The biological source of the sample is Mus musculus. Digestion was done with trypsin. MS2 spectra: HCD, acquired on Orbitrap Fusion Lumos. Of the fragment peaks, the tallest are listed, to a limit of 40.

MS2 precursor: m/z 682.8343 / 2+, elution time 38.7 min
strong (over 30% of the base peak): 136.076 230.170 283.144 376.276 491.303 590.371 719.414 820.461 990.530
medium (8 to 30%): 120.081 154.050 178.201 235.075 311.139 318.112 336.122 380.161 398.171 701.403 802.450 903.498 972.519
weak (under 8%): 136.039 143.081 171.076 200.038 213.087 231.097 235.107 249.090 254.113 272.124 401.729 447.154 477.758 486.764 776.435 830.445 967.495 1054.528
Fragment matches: y1 = 376.276, y2 = 491.303, y3 = 590.371, y5 = 820.461, y4 = 719.414, a2 = 283.144, imm(Y) = 136.076, y7-CH4SO = 990.530, tag ion = 230.170, imm(F) = 120.081, internal SM(ox) = 235.075, y6-CH4SO = 903.498, b2 = 311.139, b3-H2O = 380.161, y5-H2O = 802.450, y4-H2O = 701.403, internal SM(ox)T-H2O = 318.112, b3 = 398.171, internal SM(ox)T = 336.122, y7 = 1054.528, internal M(ox)T = 249.090, internal TE = 231.097, internal TE-H2O = 213.087, y6 = 967.495, y5-H2O 2+ = 401.729, internal FS = 235.107
Ranking: {"YFSM(ox)TEVDK(tmt)": "confident"}
Precursor mass error: +0.6 ppm
Intensity explained: 90%
Backbone bonds with an ion: 7 of 8
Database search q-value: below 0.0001
Protein's organism: Mus musculus
Measured neutral mass: 1363.654 Da